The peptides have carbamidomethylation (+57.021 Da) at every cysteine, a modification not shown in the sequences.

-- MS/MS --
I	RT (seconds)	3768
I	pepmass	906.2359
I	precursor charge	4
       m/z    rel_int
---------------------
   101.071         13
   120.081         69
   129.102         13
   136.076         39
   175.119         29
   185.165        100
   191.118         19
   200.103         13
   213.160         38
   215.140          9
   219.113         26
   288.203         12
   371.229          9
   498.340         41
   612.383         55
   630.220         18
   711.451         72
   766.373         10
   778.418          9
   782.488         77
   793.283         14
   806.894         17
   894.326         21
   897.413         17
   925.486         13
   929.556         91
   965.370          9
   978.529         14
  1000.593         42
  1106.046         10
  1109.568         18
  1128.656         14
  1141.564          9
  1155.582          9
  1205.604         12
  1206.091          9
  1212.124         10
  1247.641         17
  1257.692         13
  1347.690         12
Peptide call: VIGTLEEVHMPQN[Deamidated]GINHPGITALAQAFAVNPLLR
Confidence: low, 60%
Close rivals: VIGTLEEVHMPQNGIN[Deamidated]HPGITALAQAFAVNPLLR (very low, 15%)
Peaks accounted for for the first candidate: 101.071: Q immonium | 120.081: F immonium | 175.119: y1 | 185.165: a2 | 191.118: int AF-CO | 200.103: int AQ | 213.160: b2 | 215.140: int TL | 219.113: int AF | 288.203: y2 | 371.229: b4 | 498.340: y4 | 612.383: y5 | 711.451: y6 | 782.488: y7 | 929.556: y8 | 978.529: b9 | 1000.593: y9 | 1109.568: b10 | 1128.656: y10 | 1155.582: b22(2+) | 1212.124: b23(2+) | 1247.641: b24(2+)

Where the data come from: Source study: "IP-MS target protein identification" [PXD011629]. Digestion was done with trypsin. Method used for fragmentation: HCD.